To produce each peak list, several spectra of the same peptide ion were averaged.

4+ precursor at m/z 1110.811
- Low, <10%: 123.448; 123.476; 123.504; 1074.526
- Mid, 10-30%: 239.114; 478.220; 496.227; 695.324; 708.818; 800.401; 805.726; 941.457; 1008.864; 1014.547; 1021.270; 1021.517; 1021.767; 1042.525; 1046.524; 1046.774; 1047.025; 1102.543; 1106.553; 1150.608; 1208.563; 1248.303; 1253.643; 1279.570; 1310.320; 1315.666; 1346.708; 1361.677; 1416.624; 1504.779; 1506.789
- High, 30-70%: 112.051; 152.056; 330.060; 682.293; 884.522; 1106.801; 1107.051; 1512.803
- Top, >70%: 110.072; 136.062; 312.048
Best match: WATHGEPSEVNAHPHVSEHIVVVHNGIIENHEPLREELK
Certainty: 0.60
Next best: none in contention
Explained peaks: 110.072 [immonium H]; 682.293 [b6]; 1107.051 [prec-NH3++++ 2nd isotope]; 1106.801 [prec-NH3++++ isotope]; 884.522 [y7]; 1512.803 [y26++]; 1021.517 [y36++++ isotope]; 1046.774 [y37++++ isotope]; 1106.553 [prec-NH3++++]; 1047.025 [y37++++ 2nd isotope]; 1021.767 [y36++++ 2nd isotope]; 1279.570 [b12]; 1506.789 [y12]; 1416.624 [b13]; 496.227 [b4]; 1008.864 [y26+++]; 1253.643 [y33+++]; 1021.270 [y36++++]; 1315.666 [y35+++]; 708.818 [b13++]; 1150.608 [y9]; 478.220 [b4-H2O]; 1046.524 [y37++++]

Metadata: The specimen is from Escherichia coli. Ion dissociation was performed by HCD.